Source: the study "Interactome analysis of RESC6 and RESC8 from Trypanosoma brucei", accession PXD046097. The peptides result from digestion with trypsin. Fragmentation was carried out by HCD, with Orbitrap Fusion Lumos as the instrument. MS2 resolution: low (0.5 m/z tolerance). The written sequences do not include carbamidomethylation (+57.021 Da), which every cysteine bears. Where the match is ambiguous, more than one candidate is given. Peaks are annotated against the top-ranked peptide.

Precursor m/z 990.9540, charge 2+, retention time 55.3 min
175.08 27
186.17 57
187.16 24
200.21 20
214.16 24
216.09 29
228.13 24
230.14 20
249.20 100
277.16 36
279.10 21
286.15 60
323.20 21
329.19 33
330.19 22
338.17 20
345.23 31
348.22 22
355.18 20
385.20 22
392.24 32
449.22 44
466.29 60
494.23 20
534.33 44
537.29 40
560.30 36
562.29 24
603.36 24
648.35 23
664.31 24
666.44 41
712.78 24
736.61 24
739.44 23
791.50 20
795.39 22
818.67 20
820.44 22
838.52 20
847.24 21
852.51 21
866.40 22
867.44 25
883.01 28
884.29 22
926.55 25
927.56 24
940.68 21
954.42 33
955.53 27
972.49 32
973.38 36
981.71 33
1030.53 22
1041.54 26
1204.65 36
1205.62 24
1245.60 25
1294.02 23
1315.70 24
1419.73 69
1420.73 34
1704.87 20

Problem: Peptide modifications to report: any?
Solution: No reportable modification.

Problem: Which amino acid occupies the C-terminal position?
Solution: Valine, V.

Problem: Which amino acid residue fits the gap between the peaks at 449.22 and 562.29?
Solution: Taking the difference yields 113.07, in agreement with leucine or isoleucine (L/I), residue mass 113.08.

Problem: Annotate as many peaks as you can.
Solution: y2 +GV = 175.08 | y3 +Y = 338.17 | y4 +K = 466.29 | y5 +A = 537.29 | y6 +E = 666.44 | y7 +E = 795.39 | y8 +M = 926.55 | y9 +D = 1041.54 | y10 +Y = 1204.65 | y12 +SQ = 1419.73 | y15 +DGL = 1704.87 | b2 +YL = 277.16 | b3 +D = 392.24 | b4 +G = 449.22 | b5 +L = 562.29 | b11 = 1315.70 | y6-H2O = 648.35 | a2 = 249.20 | a5 = 534.33 | parent-H2O++ = 981.71 | y10 iso1 = 1205.62 | y12 iso1 = 1420.73

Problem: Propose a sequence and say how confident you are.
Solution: YLDGLSQYDMEEAKYGV
Confidence in the match: confident, 99%

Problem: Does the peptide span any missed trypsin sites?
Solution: 1, after K14.